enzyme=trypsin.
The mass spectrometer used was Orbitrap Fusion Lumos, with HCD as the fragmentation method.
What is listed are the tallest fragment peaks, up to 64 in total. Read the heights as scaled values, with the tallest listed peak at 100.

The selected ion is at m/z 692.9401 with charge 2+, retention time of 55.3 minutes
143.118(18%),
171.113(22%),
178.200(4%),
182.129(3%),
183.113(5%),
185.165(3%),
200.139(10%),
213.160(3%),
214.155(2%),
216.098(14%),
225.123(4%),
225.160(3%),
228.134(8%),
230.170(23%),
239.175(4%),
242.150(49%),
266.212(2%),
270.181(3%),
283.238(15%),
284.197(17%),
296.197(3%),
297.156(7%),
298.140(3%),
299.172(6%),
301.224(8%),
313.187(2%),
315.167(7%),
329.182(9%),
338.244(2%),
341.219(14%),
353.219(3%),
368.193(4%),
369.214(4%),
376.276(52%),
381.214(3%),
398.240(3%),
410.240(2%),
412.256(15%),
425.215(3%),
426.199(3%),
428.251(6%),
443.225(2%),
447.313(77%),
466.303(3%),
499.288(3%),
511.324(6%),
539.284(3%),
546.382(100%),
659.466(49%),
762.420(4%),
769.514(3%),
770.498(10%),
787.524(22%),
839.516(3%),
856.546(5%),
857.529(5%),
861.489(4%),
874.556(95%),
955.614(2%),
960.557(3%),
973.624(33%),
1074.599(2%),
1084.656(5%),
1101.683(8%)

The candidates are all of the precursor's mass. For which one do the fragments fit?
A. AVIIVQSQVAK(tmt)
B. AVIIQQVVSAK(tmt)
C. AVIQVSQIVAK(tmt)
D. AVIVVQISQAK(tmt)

C, i.e. AVIQVSQIVAK(tmt).

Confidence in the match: almost certain, 99%
Identified fragments:
  143.118 a2
  171.113 b2
  185.165 int. VI-CO
  200.139 int. QV-CO
  213.160 int. VI
  214.155 int. IQ-CO
  216.098 int. SQ
  228.134 int. QV
  230.170 whole tag
  242.150 int. IQ
  284.197 b3
  297.156 int. QVS-H2O
  315.167 int. QVS
  329.182 int. SQI
  341.219 int. VIQ
  376.276 y1
  412.256 b4
  428.251 int. IQVS
  443.225 int. QVSQ
  447.313 y2
  511.324 b5
  546.382 y3
  659.466 y4
  770.498 y5-NH3
  787.524 y5
  856.546 y6-H2O
  857.529 y6-NH3
  874.556 y6
  955.614 y7-H2O
  973.624 y7
  1084.656 y8-NH3
  1101.683 y8